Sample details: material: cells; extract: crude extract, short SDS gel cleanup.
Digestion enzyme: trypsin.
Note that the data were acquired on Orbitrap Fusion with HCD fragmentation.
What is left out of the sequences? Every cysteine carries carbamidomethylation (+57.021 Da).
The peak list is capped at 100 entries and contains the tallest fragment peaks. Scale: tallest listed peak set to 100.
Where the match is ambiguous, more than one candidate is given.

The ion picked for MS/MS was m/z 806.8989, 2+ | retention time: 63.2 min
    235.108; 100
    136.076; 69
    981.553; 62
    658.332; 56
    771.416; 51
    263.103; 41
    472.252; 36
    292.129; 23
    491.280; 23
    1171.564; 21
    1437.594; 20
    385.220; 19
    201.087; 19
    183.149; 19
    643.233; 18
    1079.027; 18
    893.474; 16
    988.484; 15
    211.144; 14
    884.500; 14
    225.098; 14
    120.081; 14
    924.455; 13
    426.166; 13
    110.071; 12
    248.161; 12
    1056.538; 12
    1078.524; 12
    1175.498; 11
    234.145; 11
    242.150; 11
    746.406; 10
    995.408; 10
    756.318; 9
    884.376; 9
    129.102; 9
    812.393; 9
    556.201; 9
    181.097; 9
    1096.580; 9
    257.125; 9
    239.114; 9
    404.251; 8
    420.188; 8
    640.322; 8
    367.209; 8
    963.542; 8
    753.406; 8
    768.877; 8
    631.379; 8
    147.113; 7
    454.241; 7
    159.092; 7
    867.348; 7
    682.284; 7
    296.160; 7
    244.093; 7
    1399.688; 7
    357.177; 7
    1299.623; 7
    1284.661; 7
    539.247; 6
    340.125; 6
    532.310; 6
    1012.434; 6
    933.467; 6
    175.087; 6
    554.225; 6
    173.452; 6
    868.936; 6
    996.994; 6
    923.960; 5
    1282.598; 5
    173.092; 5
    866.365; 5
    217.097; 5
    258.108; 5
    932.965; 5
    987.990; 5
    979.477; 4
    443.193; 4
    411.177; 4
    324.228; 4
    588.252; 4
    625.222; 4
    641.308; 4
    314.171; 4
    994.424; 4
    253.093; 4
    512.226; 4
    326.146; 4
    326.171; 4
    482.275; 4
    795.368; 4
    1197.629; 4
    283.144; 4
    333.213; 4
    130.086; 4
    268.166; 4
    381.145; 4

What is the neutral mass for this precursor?
The value is 1611.783 Da, the product of (m/z − 1.00728) and 2.

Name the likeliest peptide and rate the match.
EALQDYFDVQAVSK, probability 99%

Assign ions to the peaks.
immonium F 120.08, y1-H2O 129.10, y1-NH3 130.09, immonium Y 136.08, y1 147.11, a2 173.09, b2 201.09, y2 234.15, b3-H2O 296.16, b3 314.17, y3 333.21, LQD internal 357.18, y4 404.25, y5 532.31, b5-H2O 539.25, y6 631.38, y11-H2O²⁺ 641.31, y7 746.41, y8 893.47, y9 1056.54, y10 1171.56, y11-NH3 1282.60, y11 1299.62
Further peaks fit a co-eluting peptide: DFYQQISHDSTDPLLWSHTK (3+, m/z 806.72): y2 248.16, b2 263.10, y3 385.22, b3 426.17, y4 472.25, b4 554.23, y5 658.33, b5 682.28, y6 771.42, b6 795.37, y7 884.50, y8 981.55, y9 1096.58, y10 1197.63, y11 1284.66, y12 1399.69, b12 1437.59